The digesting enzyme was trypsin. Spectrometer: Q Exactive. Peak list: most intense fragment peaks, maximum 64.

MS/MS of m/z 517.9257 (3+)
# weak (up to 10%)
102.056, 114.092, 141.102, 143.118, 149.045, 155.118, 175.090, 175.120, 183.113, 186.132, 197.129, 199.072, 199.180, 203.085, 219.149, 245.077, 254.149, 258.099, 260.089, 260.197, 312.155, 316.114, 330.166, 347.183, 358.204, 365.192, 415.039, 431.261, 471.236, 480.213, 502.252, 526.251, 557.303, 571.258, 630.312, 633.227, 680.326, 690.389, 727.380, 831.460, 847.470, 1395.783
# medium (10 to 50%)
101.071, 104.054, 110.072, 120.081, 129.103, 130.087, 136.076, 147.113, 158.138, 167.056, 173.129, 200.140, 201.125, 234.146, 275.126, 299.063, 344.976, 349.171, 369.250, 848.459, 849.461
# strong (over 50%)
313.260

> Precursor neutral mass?
1550.755 Da. Working: subtract the proton mass 1.00728 from the m/z, then multiply by 3.

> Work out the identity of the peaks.
147.113 is y_1+ | 234.146 is y_2+ | 349.171 is y_3+ | 175.090 is y_3++ | 480.213 is y_4+ | 680.326 is y_6+ | 365.192 is b_3+ | 502.252 is b_4+ | 630.312 is b_5+ | 129.103 is y_1-H2O+ | 130.087 is y_1-NH3+ | 347.183 is b_3-H2O+ | 471.236 is b_8-H2O++ | 200.140 is a_2+ | 312.155 is int(LES-H2O) | 330.166 is int(LES) | 101.071 is immonium Q | 102.056 is immonium E | 104.054 is immonium M | 110.072 is immonium H

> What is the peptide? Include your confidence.
NIHHQLESLMDSK
Confidence: 0.99
Close rivals: n/a

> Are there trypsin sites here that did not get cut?
Zero.

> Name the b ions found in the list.
b3, b4 and b5.

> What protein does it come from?
Cyclic nucleotide-binding domain-containing protein (HMPREF9195_00483, A0AA87NUK1, Treponema medium), residues 109 to 121.

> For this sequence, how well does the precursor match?
Since the calculated m/z is 517.9243, the error works out to +2.7 ppm.